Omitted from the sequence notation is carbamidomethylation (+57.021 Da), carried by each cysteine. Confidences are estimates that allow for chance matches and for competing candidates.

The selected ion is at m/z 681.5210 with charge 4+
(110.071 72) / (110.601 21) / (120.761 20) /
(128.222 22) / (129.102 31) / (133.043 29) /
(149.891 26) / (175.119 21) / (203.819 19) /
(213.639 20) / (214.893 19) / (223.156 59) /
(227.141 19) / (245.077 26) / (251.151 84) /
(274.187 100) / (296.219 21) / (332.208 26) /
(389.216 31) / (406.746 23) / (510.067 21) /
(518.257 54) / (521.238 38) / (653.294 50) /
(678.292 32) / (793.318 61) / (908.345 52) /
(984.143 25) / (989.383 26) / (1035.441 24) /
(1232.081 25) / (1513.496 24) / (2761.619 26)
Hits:
1. HLVCNGDKDCLDGSDEDDCEDVR	strong
Mods: only the fixed ones | Formula: C104H163N33O47S3 | Theoretical neutral mass: 2722.0541 Da | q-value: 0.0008 | Measured neutral mass: 2722.055 Da | Residues whose order the peaks leave open: H1-L2, V3-E16
Fragment annotation: 175.119 (y1); 274.187 (y2); 389.216 (y3); 518.257 (y4); 678.292 (y5); 793.318 (y6); 908.345 (y7); 251.151 (b2); 332.208 (b3-H2O); 223.156 (a2); 245.077 (internal DE); 110.071 (imm(H)); 133.043 (imm(C(cam)))

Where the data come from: Protein cleavage by trypsin. Measurements were performed with Q Exactive as the instrument.